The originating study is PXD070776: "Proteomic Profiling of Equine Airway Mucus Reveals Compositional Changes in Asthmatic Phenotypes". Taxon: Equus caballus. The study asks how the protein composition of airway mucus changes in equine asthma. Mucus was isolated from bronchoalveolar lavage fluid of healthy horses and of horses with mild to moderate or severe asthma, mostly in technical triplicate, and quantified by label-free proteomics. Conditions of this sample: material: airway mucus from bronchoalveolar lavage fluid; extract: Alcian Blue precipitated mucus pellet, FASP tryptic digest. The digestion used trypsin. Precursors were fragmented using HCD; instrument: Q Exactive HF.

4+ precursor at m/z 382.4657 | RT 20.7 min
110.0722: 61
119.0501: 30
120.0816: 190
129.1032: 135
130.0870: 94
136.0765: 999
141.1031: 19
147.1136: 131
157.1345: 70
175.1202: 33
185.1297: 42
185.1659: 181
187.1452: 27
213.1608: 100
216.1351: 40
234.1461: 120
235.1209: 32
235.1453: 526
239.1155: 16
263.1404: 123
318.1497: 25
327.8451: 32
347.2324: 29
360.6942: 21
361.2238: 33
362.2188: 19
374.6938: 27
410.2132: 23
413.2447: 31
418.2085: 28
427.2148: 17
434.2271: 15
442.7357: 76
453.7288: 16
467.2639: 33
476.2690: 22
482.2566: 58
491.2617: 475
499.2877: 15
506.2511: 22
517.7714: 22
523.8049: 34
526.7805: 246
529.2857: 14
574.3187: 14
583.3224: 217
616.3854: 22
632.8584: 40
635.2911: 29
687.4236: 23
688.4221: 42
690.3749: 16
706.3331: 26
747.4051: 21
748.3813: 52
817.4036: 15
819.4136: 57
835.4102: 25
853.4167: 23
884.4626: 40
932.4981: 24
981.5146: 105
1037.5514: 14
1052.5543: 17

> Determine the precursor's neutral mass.
Taking the proton mass 1.00728 off the m/z and then multiplying by 4 gives 1525.834 Da.

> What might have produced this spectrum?
1. VYVLAPHRDELSK: 0.99

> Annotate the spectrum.
110.0722: imm H, 129.1032: y1-18, 130.0870: y1-17, 136.0765: imm Y, 147.1136: y1, 157.1345: internal LA-28, 185.1297: internal LA, 185.1659: internal VL-28, 213.1608: internal VL, 216.1351: y2-18, 234.1461: y2, 235.1209: internal PH, 235.1453: a2, 263.1404: b2, 327.8451: y8^3, 347.2324: y3, 442.7357: y7^2, 476.2690: y4, 482.2566: y8-18^2, 491.2617: y8^2, 506.2511: internal PHRD, 526.7805: y9^2, 574.3187: y10-18^2, 583.3224: y10^2, 632.8584: y11^2, 635.2911: internal PHRDE, 747.4051: y6, 748.3813: internal PHRDEL, 884.4626: y7, 981.5146: y8, 1052.5543: y9

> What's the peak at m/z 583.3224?
Identity of m/z 583.3224: y10^2 - the last 10 residues (LAPHRDELSK), charge 2+.